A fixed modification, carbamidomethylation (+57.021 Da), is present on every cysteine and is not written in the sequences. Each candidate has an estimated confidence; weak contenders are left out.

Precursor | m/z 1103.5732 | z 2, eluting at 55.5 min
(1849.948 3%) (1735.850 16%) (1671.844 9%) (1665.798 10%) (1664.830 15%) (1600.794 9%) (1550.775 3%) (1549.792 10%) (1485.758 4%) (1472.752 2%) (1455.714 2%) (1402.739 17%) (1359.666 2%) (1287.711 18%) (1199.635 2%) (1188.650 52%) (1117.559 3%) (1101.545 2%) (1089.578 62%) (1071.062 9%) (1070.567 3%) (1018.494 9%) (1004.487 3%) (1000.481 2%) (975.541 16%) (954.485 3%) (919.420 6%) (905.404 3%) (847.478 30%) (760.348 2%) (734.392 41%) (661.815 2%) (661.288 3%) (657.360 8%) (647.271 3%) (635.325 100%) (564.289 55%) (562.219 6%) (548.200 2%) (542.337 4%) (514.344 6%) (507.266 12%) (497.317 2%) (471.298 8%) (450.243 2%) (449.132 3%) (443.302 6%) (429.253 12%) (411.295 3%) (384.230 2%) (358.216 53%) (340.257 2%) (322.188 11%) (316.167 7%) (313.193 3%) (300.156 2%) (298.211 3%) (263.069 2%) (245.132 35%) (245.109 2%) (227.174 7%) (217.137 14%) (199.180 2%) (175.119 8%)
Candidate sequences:
* MLLLADM(ox)DVVNQLVAGGQFR | 99%
Modified residues: oxidation on M7 | Chemical formula: C96H160N26O29S2 | Precursor error: +1.5 ppm | Explained intensity: 85% | Organism: Homo sapiens | Observed mass: 2205.132 Da | Order not fixed by the main ion series: M1-L2
Fragment annotation: 635.33 y6; 1089.58 y10; 564.29 y5; 358.22 b3; 1188.65 y11; 734.39 y7; 245.13 b2; 847.48 y8; 1287.71 y12; 1402.74 y13; 975.54 y9; 1735.85 y16; 217.14 a2; 507.27 y4; 322.19 y2; 1549.79 y14; 1018.49 b9; 1671.84 y16-CH4SO; 175.12 y1; 471.30 b4; 657.36 b6; 227.17 internal LL; 514.34 a5; 919.42 b8; 443.30 a4; 542.34 b5; 1117.56 b10; 298.21 internal LLA; 449.13 internal ADM(ox)D; 411.30 internal LLLA; 1359.67 b12; 340.26 internal LLL; 199.18 internal LL-CO; 1000.48 b9-H2O; 1472.75 b13; 1455.71 b13-NH3; 263.07 internal DM(ox); 300.16 internal LAD; 450.24 y3

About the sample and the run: The sample originates from Homo sapiens. Proteins were cut into peptides with trypsin. The fragments were produced by HCD.